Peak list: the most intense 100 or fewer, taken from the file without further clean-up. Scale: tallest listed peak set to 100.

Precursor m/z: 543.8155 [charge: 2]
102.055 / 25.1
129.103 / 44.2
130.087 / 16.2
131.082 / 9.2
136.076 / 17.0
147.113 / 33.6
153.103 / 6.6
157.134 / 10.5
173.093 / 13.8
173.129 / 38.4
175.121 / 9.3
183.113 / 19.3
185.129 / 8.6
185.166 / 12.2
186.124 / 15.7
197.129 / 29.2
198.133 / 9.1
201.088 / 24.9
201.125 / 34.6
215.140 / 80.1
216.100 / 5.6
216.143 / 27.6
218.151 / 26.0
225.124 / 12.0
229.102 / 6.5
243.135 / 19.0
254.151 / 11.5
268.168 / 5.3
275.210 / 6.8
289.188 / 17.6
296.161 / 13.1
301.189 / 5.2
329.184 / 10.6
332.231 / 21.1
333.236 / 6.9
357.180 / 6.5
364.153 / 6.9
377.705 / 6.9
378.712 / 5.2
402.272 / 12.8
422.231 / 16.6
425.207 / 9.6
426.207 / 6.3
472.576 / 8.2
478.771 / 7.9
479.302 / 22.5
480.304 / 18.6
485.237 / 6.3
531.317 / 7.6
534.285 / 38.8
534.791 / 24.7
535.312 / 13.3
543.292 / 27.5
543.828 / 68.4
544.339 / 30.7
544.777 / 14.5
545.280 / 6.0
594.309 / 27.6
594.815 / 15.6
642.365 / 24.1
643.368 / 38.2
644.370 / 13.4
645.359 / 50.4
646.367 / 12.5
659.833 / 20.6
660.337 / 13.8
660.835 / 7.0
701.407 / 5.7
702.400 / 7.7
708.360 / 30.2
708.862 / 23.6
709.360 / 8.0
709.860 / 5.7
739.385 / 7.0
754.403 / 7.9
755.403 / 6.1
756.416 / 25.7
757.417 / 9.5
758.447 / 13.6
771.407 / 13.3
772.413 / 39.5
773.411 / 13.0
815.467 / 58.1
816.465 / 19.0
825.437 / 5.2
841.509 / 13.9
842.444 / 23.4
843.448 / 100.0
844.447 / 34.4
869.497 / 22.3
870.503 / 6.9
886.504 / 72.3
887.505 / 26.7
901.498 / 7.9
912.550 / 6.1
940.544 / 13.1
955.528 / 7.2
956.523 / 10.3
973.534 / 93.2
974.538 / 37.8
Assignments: 147.113 [y(1) +K], 218.151 [y(2) +A], 289.188 [y(3) +A], 402.272 [y(4) +I], 531.317 [y(5) +E], 645.359 [y(6) +N], 758.447 [y(7) +I], 815.467 [y(8) +G], 886.504 [y(9) +A], 973.534 [y(10) +S], 201.125 [b(2) +IS], 329.184 [b(4) +AG], 129.103 [y(1)-18], 130.087 [y(1)-17], 955.528 [y(10)-18], 183.113 [b(2)-18], 254.151 [b(3)-18], 173.129 [a(2)], 301.189 [a(4)], 216.100 [int SAG], 357.180 [int INE], 102.055 [imm(E)], 646.367 [y(6) isotope], 816.465 [y(8) isotope], 887.505 [y(9) isotope], 974.538 [y(10) isotope]
Potential peptides: {"ISAGINEIAAK": 0.99}
Mods: none | Chemical formula: C47H83N13O16 | Calculated monoisotopic mass: 1085.6081 Da | Bonds covered: 10 of 10 | From protein: Methyl-accepting chemotaxis protein (MCP) signalling domain (DEACI_1067, A0A8S0WM98) | Species: Acididesulfobacillus acetoxydans
Probable second peptide in the scan: ELAEYFGKK (2+, m/z 542.79): 243.135 [b(2)], 275.210 [y(2)], 332.231 [y(3)], 479.302 [y(4)], 642.365 [y(5)], 771.407 [y(6)], 842.444 [y(7)]

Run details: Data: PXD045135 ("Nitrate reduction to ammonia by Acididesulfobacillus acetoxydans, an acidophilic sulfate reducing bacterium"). Derived from Acididesulfobacillus acetoxydans. Sample conditions: strain: DSM 29876; material: cells; medium: anoxic basal medium with glycerol and yeast extract; time: mid-exponential phase; treatment: nitrate as electron acceptor (20 mM nitrate). Peptides were produced with trypsin as the protease. Precursors were fragmented using HCD; instrument: Orbitrap Exploris 480.